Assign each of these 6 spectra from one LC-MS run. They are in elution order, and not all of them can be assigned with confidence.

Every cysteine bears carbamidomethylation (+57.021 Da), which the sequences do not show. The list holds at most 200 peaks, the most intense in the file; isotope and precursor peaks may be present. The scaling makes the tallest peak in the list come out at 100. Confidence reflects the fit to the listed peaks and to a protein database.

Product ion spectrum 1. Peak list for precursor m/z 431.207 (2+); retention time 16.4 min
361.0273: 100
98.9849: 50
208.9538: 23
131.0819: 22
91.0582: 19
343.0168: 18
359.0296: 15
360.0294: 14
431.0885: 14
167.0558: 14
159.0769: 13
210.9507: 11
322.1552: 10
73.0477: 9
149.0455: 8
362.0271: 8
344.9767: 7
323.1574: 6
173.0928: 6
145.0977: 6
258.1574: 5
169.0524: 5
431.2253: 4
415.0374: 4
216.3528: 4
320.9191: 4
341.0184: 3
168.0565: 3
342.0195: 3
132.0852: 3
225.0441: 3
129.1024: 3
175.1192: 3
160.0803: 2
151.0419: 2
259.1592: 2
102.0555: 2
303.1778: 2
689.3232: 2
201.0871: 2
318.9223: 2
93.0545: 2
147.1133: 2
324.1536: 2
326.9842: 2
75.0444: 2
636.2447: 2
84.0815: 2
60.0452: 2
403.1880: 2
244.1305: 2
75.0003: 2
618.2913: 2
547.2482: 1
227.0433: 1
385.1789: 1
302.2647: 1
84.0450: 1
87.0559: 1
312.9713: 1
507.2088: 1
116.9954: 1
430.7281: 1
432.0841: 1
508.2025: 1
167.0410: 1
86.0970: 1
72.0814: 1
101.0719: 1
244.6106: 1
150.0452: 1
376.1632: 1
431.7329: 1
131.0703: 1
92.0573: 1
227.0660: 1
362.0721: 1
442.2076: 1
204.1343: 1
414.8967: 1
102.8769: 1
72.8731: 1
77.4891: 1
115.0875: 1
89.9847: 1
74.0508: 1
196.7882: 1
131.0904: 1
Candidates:
* TAAAEDAGR - fairly confident
Chemical formula: C33H56N12O15
Intensity explained: 5%
From protein: fructose-bisphosphate aldolase (FBA1, D7G0N7)
Order not shown by the fragments: T1-A2, E5-D6, A7-G8
What each peak is: 173.0928 [b2], 145.0977 [a2], 175.1192 [y1], 102.0555 [imm. E], 303.1778 [y3], 689.3232 [y7], 244.1305 [b3], 618.2913 [y6], 547.2482 [y5], 84.0450 [imm. E-H2O]

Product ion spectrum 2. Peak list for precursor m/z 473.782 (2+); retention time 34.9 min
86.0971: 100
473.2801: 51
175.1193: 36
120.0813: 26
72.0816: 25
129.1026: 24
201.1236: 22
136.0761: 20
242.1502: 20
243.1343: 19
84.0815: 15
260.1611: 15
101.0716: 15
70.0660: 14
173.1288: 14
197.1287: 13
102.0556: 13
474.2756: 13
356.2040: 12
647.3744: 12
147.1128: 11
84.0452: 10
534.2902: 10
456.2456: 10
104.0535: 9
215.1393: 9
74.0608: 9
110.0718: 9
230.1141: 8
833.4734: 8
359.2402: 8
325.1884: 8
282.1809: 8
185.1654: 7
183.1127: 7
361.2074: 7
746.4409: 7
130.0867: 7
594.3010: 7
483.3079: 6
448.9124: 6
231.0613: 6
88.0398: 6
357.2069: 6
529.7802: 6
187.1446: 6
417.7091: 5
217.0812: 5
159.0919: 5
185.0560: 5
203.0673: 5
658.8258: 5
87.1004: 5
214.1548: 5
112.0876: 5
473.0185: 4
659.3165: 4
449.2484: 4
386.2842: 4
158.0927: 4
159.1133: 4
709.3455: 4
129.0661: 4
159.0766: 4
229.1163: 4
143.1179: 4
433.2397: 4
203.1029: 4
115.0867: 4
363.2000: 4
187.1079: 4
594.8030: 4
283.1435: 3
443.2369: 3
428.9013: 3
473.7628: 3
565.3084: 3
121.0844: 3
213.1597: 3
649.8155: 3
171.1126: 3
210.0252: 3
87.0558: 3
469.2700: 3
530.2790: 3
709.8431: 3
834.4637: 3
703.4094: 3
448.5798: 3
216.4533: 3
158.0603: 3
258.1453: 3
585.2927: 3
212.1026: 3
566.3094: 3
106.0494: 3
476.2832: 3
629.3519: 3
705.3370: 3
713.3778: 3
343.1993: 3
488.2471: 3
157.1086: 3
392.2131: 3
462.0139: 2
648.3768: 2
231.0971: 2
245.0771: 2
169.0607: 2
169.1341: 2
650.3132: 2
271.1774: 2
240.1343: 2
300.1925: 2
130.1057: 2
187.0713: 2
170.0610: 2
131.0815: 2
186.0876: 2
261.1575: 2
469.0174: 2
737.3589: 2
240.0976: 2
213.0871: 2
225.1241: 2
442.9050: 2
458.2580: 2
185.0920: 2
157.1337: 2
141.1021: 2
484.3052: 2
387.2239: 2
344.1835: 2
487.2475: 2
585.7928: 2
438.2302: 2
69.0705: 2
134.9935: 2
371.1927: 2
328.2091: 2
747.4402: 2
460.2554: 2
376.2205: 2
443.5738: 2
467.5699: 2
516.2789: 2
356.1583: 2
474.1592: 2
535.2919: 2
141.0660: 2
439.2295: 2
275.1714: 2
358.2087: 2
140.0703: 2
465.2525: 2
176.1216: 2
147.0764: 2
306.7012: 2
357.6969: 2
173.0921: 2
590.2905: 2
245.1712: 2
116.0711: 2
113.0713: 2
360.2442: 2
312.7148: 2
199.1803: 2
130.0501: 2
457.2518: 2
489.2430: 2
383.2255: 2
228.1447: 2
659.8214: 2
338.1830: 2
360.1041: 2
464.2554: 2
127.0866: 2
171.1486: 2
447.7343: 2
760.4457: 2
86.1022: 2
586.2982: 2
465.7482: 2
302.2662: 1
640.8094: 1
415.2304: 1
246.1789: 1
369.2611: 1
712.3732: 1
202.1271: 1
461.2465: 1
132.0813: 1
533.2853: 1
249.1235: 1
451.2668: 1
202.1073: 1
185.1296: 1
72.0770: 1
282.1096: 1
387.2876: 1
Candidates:
* ISVLTGTQK - confident
Chemical formula: C41H75N11O14
Intensity explained: 32%
From protein: Uncharacterized protein (Esi_0403_0002, D7G0H7)
Order not shown by the fragments: none
What each peak is: 86.0971 [imm. L/I], 72.0816 [imm. V], 129.1026 [y1-H2O], 201.1236 [b2], 84.0815 [imm. K-NH3], 101.0716 [imm. Q], 173.1288 [a2], 647.3744 [y6], 147.1128 [y1], 84.0452 [imm. Q-NH3], 534.2902 [y5], 74.0608 [imm. T], 833.4734 [y8], 282.1809 [b3-H2O], 183.1127 [b2-H2O], 746.4409 [y7], 130.0867 [y1-NH3], 87.1004 [imm. L/I M+1], 433.2397 [y4], 258.1453 [y2-NH3], 648.3768 [y6 M+1], 300.1925 [b3], 130.1057 [y1-H2O M+1], 747.4402 [y7 M+1], 376.2205 [y3], 516.2789 [y5-H2O], 535.2919 [y5 M+1], 275.1714 [y2], 358.2087 [y3-H2O], 415.2304 [y4-H2O], 202.1271 [b2 M+1]
Probable co-eluting peptide: RAQMTDFDRFK (3+, m/z 472.23): 228.1447 [b2], 356.2040 [b3], 487.2475 [b4], 565.3084 [y4], 712.3732 [y5]

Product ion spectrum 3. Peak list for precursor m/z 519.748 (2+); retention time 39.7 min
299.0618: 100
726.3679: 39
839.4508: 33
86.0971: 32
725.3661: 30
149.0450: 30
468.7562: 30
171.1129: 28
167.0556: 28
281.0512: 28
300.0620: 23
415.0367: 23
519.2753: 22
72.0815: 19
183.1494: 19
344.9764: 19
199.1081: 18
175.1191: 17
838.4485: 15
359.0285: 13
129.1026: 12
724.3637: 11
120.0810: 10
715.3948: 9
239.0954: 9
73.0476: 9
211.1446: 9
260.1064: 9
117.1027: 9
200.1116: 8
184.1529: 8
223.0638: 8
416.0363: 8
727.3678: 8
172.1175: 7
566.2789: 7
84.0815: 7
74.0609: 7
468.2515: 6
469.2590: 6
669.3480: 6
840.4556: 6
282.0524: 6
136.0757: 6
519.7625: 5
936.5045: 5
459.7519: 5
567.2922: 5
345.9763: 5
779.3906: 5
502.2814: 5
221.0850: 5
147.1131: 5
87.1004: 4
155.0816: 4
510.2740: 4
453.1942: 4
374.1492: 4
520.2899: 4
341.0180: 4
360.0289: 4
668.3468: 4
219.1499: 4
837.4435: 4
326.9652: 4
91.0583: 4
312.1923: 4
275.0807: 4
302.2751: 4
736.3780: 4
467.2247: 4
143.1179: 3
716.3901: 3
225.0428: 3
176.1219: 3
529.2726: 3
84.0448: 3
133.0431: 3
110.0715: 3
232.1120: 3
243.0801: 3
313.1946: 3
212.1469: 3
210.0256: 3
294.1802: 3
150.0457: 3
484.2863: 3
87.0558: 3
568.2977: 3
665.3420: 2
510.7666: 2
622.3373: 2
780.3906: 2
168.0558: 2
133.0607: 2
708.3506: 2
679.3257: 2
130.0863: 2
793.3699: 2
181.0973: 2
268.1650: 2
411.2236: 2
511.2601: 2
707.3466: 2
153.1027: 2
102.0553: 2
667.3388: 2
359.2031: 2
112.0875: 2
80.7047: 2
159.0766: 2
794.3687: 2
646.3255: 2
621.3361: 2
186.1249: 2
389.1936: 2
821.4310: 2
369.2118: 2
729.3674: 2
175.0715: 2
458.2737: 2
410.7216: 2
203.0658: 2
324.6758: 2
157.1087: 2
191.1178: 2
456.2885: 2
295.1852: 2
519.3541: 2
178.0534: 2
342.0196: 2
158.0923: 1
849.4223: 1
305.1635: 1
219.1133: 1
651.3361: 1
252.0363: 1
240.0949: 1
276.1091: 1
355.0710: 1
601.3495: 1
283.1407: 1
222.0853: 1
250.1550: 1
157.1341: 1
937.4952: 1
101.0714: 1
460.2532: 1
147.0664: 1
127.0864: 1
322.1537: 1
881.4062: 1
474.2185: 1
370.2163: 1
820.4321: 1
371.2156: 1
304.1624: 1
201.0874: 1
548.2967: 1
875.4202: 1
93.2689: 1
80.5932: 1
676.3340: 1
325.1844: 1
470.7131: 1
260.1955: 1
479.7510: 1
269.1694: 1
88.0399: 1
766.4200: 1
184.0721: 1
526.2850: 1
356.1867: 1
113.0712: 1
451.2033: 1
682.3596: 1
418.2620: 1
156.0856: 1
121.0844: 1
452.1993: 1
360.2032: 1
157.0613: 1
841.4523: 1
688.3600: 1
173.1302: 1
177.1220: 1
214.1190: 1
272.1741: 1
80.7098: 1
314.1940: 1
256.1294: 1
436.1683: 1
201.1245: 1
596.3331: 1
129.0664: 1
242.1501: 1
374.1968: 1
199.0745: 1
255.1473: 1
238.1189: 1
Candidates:
* VCNVLM[Oxidation]MR - tentative
* VCNVLMM[Oxidation]R - tentative
From protein: protochlorophyllide reductase (POR, D8LBZ8)
What each peak is, assuming the first: 86.0971 [imm. L/I], 72.0815 [imm. V], 175.1191 [y1], 715.3948 [y6-CH4SO], 260.1064 [b2], 566.2789 [y4], 779.3906 [y6], 502.2814 [y4-CH4SO], 87.1004 [imm. L/I M+1], 453.1942 [y3], 374.1492 [b3], 176.1219 [y1 M+1], 133.0431 [imm. C(cam)], 232.1120 [a2], 87.0558 [imm. N], 665.3420 [y5], 780.3906 [y6 M+1], 112.0875 [imm. R-NH3], 389.1936 [y3-CH4SO], 157.1087 [y1-H2O], 158.0923 [y1-NH3], 601.3495 [y5-CH4SO], 875.4202 [y7-CH4SO], 436.1683 [y3-NH3]

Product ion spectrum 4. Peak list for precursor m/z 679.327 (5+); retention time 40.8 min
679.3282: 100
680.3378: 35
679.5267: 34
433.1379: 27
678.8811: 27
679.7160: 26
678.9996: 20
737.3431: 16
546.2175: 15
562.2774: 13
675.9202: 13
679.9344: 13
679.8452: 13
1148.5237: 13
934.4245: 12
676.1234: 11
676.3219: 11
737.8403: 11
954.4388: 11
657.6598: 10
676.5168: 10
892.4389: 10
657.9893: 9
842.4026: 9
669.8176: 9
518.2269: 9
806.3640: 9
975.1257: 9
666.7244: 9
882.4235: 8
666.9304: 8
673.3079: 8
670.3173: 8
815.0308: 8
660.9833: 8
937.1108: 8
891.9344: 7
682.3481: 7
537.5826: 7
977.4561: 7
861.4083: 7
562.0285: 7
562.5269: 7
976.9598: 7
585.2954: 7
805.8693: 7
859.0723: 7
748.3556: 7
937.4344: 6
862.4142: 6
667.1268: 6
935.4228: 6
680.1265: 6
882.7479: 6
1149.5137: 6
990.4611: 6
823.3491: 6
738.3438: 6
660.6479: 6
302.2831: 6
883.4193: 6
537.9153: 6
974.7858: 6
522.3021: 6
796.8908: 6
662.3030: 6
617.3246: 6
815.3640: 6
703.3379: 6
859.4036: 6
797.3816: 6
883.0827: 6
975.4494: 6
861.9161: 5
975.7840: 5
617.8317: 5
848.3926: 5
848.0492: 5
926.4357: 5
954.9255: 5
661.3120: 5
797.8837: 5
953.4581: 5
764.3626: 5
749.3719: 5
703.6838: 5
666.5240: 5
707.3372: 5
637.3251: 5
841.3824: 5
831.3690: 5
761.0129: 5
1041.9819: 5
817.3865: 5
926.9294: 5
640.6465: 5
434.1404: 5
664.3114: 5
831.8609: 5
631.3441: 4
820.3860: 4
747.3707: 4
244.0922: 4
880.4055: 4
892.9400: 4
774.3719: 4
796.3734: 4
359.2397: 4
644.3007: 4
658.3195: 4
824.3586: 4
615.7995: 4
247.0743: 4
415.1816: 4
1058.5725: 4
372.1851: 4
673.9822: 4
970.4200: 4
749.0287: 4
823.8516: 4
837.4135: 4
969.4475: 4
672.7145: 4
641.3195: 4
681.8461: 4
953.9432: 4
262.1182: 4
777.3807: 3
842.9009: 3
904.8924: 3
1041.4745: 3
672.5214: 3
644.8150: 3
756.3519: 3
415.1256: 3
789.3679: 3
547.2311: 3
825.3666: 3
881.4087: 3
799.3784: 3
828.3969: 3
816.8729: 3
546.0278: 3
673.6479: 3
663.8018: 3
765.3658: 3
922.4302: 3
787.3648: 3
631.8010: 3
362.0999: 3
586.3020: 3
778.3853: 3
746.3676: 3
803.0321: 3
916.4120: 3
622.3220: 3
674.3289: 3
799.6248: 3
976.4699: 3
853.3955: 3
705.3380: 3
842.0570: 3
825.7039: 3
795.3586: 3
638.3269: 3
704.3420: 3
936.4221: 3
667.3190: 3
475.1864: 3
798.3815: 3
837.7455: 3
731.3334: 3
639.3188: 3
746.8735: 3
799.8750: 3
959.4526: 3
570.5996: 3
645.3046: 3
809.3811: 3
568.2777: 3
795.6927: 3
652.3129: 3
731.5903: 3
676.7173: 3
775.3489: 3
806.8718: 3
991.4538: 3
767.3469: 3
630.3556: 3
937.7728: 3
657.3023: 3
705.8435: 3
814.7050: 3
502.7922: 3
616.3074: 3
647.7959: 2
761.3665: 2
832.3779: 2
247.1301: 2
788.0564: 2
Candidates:
* KAGDVNYADVDHKGGGVVHFNNKEGM[Oxidation]DYALR - confident
Chemical formula: C146H222N44O48S
Intensity explained: 40%
From protein: RRM domain-containing protein (Esi_0053_0089, D8LPT5)
Order not shown by the fragments: K1-D4, A8-D9, G16-V17, N21-K23, G25-M26, A29-R31
What each peak is: 679.3282 [p^5], 679.5267 [p^5 M+1], 737.3431 [y12++], 675.9202 [p-NH3^5], 1148.5237 [b11], 934.4245 [b9], 676.1234 [p-NH3^5 M+1], 676.3219 [p-NH3^5 M+2], 737.8403 [y12++ M+1], 676.5168 [p-NH3^5 M+3], 892.4389 [b18++ M+1], 842.4026 [b17++], 806.3640 [y13++ M+1], 975.1257 [y26+++ M+1], 666.7244 [p-CH4SO^5 M+1], 882.4235 [y24+++], 666.9304 [p-CH4SO^5 M+2], 660.9833 [y18+++ M+1], 891.9344 [b18++], 537.5826 [y13+++], 585.2954 [b6], 805.8693 [y13++], 748.3556 [b7], 667.1268 [p-CH4SO^5 M+3], 935.4228 [b9 M+1], 990.4611 [y18++], 738.3438 [y12++ M+2], 660.6479 [y18+++], 537.9153 [y13+++ M+1], 974.7858 [y26+++], 522.3021 [y4], 703.3379 [y19+++], 661.3120 [y18+++ M+2], 953.4581 [y17-NH3++], 764.3626 [b15++], 666.5240 [p-CH4SO^5], 707.3372 [b13++], 637.3251 [y5], 841.3824 [y7], 640.6465 [b19+++], 820.3860 [y22+++], 244.0922 [int AGD], 892.9400 [b18++ M+2], 359.2397 [y3], 372.1851 [b4], 970.4200 [y8], 749.0287 [y20+++], 777.3807 [y7-CH4SO], 842.9009 [b17++ M+1], 663.8018 [y11++], 787.3648 [y21+++], 586.3020 [b6 M+1], 778.3853 [y7-CH4SO M+1], 916.4120 [b9-H2O], 705.3380 [y12-CH4SO++], 638.3269 [y5 M+1], 936.4221 [b9 M+2], 731.3334 [b7-NH3], 570.5996 [y14+++], 568.2777 [b6-NH3], 806.8718 [y13++ M+2], 767.3469 [y6-NH3], 705.8435 [y12-CH4SO++ M+1]

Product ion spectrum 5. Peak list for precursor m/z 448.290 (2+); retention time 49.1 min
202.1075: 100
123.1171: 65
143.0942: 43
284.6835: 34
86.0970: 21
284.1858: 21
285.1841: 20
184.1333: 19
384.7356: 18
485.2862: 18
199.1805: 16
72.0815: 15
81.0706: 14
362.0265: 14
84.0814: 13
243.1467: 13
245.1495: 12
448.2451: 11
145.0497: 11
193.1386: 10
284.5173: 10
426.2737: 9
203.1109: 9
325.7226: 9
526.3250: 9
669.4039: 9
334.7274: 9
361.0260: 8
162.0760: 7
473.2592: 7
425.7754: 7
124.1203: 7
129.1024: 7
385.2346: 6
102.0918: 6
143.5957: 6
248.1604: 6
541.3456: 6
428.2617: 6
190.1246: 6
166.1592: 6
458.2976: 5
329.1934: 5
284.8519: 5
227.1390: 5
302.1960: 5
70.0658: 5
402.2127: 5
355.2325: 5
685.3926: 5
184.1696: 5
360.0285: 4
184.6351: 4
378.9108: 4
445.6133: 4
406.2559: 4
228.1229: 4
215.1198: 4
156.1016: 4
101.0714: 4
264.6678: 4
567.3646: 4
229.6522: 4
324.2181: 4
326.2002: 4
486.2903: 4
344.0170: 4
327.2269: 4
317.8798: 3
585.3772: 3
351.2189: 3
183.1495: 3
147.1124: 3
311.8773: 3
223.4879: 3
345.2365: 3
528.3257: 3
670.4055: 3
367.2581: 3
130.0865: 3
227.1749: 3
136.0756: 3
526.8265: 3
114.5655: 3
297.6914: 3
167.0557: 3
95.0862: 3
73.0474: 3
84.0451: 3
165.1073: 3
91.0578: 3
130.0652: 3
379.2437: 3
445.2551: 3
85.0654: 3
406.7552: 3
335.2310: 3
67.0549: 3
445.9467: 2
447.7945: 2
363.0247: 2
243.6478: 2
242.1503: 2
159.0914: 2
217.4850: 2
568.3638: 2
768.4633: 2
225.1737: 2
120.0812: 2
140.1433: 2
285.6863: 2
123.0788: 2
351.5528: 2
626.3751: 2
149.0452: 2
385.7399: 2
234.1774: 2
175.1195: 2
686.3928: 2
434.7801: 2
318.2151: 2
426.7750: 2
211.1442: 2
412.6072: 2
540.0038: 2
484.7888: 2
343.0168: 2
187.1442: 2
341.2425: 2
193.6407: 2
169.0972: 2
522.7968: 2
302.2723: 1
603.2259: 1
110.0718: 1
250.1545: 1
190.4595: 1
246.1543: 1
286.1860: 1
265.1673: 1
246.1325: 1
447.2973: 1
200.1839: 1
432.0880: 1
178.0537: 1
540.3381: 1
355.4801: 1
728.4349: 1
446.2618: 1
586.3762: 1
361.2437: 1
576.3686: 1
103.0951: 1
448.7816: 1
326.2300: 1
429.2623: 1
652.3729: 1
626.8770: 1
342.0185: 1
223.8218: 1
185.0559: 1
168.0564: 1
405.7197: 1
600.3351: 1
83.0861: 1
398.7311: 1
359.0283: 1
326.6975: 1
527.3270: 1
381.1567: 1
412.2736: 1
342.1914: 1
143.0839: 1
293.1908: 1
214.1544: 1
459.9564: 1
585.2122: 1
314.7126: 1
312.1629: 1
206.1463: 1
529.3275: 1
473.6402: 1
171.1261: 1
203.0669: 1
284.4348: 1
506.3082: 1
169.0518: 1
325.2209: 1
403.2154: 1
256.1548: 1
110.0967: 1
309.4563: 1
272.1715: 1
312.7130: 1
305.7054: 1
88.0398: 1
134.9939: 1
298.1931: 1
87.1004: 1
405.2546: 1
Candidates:
* LIQIVGPR - fairly confident
Chemical formula: C41H74N12O10
Intensity explained: 11%
From protein: Small ribosomal subunit protein mS35 mitochondrial conserved domain-containing protein (Esi_0248_0022, D7FTB0)
Order not shown by the fragments: none
What each peak is: 86.0970 [imm. L/I], 199.1805 [a2], 72.0815 [imm. V], 669.4039 [y6], 541.3456 [y5], 428.2617 [y4], 329.1934 [y3], 70.0658 [imm. P], 355.2325 [b3], 101.0714 [imm. Q], 670.4055 [y6 M+1], 227.1749 [b2], 84.0451 [imm. Q-NH3], 175.1195 [y1], 200.1839 [a2 M+1], 429.2623 [y4 M+1], 652.3729 [y6-NH3], 312.1629 [y3-NH3], 272.1715 [y2], 87.1004 [imm. L/I M+1]

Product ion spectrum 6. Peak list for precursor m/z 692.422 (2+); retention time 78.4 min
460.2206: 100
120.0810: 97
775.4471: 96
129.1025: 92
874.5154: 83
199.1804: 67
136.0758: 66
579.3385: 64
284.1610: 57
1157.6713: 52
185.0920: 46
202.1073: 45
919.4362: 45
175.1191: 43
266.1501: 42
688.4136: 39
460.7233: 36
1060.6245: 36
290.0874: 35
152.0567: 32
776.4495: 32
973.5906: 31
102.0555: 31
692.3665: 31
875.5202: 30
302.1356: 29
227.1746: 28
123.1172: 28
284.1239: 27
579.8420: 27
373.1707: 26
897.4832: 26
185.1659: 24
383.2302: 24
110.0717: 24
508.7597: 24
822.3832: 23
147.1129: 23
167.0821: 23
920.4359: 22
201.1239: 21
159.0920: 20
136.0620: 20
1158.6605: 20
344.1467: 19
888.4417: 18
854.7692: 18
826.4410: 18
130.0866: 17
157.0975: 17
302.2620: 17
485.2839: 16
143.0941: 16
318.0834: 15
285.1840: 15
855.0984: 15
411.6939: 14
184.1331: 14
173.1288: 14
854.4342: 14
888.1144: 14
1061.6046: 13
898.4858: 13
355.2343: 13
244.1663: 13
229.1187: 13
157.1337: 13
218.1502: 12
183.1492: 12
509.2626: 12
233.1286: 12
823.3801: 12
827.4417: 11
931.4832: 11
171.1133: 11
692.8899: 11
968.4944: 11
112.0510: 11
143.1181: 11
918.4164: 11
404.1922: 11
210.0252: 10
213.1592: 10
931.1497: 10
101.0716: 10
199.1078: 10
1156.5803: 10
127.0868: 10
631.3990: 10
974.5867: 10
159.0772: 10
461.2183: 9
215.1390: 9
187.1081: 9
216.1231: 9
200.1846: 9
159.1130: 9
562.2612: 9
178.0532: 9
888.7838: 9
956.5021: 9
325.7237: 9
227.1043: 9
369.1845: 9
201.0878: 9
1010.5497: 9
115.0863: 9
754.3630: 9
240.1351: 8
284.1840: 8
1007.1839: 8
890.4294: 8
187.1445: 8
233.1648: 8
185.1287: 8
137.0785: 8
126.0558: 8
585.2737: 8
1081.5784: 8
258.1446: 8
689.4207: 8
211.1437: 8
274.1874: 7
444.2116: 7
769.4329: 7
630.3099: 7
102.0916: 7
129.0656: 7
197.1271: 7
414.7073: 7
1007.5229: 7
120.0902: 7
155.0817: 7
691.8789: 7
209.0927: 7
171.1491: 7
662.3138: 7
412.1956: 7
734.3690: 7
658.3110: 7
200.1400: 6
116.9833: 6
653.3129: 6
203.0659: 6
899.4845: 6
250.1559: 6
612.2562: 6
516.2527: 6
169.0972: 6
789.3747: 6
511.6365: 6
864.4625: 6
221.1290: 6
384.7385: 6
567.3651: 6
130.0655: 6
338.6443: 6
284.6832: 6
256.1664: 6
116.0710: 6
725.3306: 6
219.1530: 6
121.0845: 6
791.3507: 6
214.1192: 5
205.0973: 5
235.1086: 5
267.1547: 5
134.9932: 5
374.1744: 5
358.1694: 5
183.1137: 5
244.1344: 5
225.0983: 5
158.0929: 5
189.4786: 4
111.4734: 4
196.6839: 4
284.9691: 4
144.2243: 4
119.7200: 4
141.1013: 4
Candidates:
* LIPSVVSGPFIVR - confident
Chemical formula: C66H110N16O16
Intensity explained: 30%
From protein: Protein ENHANCED DISEASE RESISTANCE 2 C-terminal domain-containing protein (Esi_0046_0112, D7G1Z5)
Order not shown by the fragments: P9-I11
What each peak is: 120.0810 [imm. F], 775.4471 [y7], 874.5154 [y8], 199.1804 [a2], 579.3385 [y11++], 284.1610 [int PSV], 1157.6713 [y11], 175.1191 [y1], 266.1501 [int PSV-H2O], 688.4136 [y6], 1060.6245 [y10], 776.4495 [y7 M+1], 973.5906 [y9], 875.5202 [y8 M+1], 227.1746 [b2], 579.8420 [y11++ M+1], 383.2302 [int PSVV], 631.3990 [y5], 974.5867 [y9 M+1], 200.1846 [a2 M+1], 689.4207 [y6 M+1], 274.1874 [y2], 121.0845 [imm. F M+1], 267.1547 [int PSV-H2O M+1], 158.0929 [y1-NH3]

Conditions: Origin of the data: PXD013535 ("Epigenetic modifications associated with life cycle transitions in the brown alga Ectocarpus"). Sample species: Ectocarpus siliculosus. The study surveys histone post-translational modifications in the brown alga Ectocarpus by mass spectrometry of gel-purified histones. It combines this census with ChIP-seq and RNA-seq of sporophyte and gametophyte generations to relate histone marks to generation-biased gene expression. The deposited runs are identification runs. Digest: trypsin. The instrument was Q Exactive HF-X, and the fragmentation method was HCD.